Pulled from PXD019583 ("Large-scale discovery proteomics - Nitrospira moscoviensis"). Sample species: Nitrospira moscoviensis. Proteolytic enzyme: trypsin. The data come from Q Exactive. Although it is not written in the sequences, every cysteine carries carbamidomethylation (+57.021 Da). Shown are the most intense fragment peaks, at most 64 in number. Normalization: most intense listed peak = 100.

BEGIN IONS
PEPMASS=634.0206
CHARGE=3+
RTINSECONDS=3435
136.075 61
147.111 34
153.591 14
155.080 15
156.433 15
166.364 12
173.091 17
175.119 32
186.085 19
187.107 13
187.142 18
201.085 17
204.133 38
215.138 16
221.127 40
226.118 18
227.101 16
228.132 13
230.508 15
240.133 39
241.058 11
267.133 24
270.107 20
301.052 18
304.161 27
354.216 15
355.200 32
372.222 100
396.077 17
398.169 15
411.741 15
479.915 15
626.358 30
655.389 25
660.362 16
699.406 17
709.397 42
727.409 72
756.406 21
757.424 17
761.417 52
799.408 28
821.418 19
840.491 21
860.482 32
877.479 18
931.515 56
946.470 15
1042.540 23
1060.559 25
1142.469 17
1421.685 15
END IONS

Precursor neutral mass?
The expression (m/z − 1.00728) × 3 evaluates to 1899.040 Da.

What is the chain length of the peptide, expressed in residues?
17 residues in total.

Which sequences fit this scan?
{"RPISTATIEAVTDRIEK": "99%"}

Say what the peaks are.
y1	147.111
b3-18^2+	175.119
b7-18^2+	355.200
b8-18^2+	411.741
b6	626.358
y5	660.362
b7-18	709.397
b7	727.409
b14^2+	756.406
y6	761.417
b8	840.491
y7	860.482
b16^2+	877.479
y8	931.515
y9-18	1042.540
y9	1060.559

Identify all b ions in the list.
b6, b7, b8, b14 and b16.